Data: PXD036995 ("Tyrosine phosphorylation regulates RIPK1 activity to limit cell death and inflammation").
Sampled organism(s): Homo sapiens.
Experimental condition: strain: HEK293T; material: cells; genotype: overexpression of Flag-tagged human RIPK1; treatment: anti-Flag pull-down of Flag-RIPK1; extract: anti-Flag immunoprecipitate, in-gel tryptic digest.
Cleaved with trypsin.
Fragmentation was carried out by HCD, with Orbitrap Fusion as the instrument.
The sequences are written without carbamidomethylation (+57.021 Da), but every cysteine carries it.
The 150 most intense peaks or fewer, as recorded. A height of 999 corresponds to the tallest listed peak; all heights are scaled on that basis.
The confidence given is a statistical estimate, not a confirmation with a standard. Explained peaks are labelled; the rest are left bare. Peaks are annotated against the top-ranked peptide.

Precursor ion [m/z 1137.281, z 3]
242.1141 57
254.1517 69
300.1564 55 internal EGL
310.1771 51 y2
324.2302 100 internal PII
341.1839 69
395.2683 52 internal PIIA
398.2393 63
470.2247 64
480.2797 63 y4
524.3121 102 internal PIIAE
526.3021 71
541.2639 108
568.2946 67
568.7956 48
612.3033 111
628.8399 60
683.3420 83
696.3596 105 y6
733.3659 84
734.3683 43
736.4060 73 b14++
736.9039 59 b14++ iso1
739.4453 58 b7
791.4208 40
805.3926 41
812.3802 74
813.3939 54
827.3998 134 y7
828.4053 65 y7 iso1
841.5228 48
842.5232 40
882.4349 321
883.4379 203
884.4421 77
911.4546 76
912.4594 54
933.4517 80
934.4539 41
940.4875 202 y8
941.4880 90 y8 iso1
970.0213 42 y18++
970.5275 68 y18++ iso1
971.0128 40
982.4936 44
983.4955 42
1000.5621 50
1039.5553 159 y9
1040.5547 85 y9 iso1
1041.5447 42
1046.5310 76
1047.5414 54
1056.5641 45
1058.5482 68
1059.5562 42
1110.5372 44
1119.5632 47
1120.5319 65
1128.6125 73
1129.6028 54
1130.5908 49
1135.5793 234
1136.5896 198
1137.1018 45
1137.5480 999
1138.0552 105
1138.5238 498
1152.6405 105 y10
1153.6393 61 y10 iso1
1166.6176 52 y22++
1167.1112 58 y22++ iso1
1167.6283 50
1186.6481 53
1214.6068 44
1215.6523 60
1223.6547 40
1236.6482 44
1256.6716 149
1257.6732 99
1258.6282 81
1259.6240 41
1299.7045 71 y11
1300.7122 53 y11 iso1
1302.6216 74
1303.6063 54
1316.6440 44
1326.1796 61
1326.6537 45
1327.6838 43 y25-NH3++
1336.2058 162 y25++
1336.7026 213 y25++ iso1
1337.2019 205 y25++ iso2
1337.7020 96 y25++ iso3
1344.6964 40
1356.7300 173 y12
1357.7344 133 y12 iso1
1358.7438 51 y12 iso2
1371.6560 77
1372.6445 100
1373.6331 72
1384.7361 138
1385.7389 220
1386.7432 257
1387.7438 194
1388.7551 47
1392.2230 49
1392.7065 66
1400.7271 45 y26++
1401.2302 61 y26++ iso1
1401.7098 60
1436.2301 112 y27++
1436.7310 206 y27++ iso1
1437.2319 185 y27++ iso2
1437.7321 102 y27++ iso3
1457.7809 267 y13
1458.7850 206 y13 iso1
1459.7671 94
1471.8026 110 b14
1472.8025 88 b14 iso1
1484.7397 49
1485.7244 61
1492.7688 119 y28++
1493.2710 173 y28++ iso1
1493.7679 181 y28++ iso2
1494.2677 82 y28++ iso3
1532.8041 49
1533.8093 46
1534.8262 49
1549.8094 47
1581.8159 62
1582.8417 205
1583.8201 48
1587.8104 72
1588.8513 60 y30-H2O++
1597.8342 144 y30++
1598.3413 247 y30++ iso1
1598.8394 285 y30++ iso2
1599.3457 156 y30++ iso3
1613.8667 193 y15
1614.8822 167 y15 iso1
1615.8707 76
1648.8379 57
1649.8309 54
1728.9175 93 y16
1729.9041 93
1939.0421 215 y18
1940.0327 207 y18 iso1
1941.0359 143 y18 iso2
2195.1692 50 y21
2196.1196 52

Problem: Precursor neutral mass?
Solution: It comes to 3408.821 Da, via (m/z − 1.00728) × 3.

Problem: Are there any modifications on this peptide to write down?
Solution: No, none.

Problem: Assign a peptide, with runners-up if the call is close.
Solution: SKPIIAEPEIHGAQPLDGVTGFLVLMSEGLYK, probability 0.99